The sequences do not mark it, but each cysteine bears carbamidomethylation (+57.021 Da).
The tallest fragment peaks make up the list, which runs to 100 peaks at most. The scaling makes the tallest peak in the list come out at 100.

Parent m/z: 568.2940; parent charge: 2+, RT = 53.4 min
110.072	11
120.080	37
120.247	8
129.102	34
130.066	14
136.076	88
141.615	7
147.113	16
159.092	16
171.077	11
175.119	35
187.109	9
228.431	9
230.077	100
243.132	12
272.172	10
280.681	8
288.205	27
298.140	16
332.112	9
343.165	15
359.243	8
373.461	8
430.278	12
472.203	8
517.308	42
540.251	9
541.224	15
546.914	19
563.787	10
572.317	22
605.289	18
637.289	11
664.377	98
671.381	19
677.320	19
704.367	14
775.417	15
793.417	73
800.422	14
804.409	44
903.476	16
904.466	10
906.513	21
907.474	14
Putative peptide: DNLEFSAALR 90%
Calculated mass: 1134.5669 Da; Precursor error: +5.7 ppm; Order not shown by the fragments: D1-N2
Matched peaks:
120.080 → imm(F)
175.119 → y1
230.077 → b2
243.132 → LE internal
288.205 → y2
343.165 → b3
359.243 → y3
430.278 → y4
472.203 → b4
517.308 → y5
664.377 → y6
775.417 → y7-H2O
793.417 → y7
906.513 → y8

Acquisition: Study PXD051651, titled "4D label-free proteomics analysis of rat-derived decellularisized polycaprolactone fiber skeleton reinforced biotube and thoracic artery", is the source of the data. Sample from Rattus norvegicus. Sample conditions: material: decellularized polycaprolactone fiber reinforced biotube. Peptides were produced with trypsin as the protease. Instrument = Orbitrap Fusion; fragmentation = HCD.